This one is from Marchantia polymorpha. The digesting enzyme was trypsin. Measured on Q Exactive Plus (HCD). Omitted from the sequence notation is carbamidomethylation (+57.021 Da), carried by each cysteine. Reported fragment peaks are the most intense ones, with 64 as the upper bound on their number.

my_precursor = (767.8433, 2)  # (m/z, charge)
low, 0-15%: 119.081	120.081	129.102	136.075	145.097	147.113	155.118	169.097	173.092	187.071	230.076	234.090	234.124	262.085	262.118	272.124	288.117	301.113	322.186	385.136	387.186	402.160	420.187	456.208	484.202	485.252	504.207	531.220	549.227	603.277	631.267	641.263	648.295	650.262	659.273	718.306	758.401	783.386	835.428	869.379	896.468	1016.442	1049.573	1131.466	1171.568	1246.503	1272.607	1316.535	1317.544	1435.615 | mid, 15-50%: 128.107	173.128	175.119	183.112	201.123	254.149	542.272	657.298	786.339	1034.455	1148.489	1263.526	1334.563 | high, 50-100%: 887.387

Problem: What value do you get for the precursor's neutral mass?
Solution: Result 1533.672 Da; calc: (m/z − 1.00728) × 2.

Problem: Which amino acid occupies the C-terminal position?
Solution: R = arginine.

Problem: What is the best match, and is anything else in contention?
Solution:
1) VTADNFTEDGYFR (confidence 0.99)

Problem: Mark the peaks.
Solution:
  120.08 imm. F
  136.08 imm. Y
  145.10 int(TA-CO)
  173.09 int(TA)
  173.13 a2+
  175.12 y1+
  183.11 b2-H2O+
  187.07 int(AD)
  201.12 b2+
  230.08 int(DN)
  234.12 int(NF-CO)
  254.15 b3-H2O+
  262.12 int(NF)
  288.12 int(TAD)
  301.11 int(ADN)
  322.19 y2+
  387.19 b4+
  402.16 int(TADN)
  484.20 b5-NH3+
  485.25 y3+
  542.27 y4+
  631.27 b6-NH3+
  648.30 b6+
  657.30 y5+
  659.27 y11-NH3++
  718.31 y12++
  786.34 y6+
  869.38 y7-H2O+
  887.39 y7+
  1016.44 y8-H2O+
  1034.46 y8+
  1131.47 y9-NH3+
  1148.49 y9+
  1246.50 y10-NH3+
  1263.53 y10+
  1317.54 y11-NH3+
  1334.56 y11+
  1435.62 y12+

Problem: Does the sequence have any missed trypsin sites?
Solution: Zero.

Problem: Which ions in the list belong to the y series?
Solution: y1, y2, y3, y4, y5, y6, y7, y8, y9, y10, y11 and y12.